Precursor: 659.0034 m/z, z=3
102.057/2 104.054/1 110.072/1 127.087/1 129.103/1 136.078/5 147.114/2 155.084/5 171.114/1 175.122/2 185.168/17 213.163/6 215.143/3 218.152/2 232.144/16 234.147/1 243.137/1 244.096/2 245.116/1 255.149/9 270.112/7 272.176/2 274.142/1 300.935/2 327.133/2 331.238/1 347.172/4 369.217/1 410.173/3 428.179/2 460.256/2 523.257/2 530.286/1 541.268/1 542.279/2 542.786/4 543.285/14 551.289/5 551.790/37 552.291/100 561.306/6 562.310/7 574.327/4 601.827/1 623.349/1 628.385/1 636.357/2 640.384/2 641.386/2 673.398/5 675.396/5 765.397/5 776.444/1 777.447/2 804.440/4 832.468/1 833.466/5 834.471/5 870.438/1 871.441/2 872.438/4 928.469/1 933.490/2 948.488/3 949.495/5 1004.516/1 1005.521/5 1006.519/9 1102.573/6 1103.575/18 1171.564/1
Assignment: VAAHTGVEYNEMVDQIAK, 0.90
Modified residues: none | Elemental formula: C85H135N23O29S | Monoisotopic mass: 1973.9517 Da | Precursor error: +18.6 ppm | Share of listed intensity explained: 10% | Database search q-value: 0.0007 | Neutral mass: 1973.988 Da
Peak identities: 102.057 [imm. E], 104.054 [imm. M], 110.072 [imm. H], 129.103 [y(1)-H2O], 136.078 [imm. Y], 147.114 [y(1)], 171.114 [b(2)], 218.152 [y(2)], 331.238 [y(3)], 574.327 [y(5)], 636.357 [b(7)], 673.398 [y(6)], 765.397 [b(8)], 804.440 [y(7)], 928.469 [b(9)], 933.490 [y(8)], 1171.564 [b(11)]

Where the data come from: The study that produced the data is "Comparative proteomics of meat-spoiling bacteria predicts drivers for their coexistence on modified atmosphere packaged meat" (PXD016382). Sample conditions: material: bacterial cells; medium: meat simulation medium; time: exponential growth phase. Enzymatic digestion was performed using trypsin. Fragmentation: HCD; instrument: Q Exactive HF-X.